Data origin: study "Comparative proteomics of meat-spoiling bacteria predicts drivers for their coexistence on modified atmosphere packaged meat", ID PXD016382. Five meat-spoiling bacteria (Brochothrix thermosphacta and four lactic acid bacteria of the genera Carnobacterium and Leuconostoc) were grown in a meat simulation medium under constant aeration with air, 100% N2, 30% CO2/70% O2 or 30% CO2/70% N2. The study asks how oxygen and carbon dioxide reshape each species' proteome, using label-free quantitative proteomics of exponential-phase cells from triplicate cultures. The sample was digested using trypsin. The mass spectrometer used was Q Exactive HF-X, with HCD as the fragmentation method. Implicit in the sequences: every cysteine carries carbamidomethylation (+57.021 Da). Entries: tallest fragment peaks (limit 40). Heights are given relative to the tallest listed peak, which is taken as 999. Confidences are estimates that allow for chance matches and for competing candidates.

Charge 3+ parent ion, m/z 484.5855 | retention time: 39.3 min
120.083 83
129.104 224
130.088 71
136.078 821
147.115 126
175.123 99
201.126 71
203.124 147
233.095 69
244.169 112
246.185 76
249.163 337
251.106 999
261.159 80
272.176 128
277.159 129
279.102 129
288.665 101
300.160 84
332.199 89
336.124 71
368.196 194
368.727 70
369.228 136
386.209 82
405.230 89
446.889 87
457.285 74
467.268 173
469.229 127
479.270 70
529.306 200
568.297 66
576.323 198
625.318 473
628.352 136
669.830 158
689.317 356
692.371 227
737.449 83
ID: LPGDKDYSPFAGGK
Match confidence: highly likely
Alternatives: none close
PTMs: none
Calculated mass: 1450.7092 Da
Error: +17.5 ppm
Matched intensity: 30%
Residues the ladder does not order: P2-S8
Labelled peaks:
mz,ion
136.078,Y immonium
129.104,y1-H2O
576.323,y6
669.830,y13^2+
147.115,y1
288.665,y6^2+
332.199,y4
446.889,y13^3+
120.083,F immonium
261.159,y3
130.088,y1-NH3
479.270,y5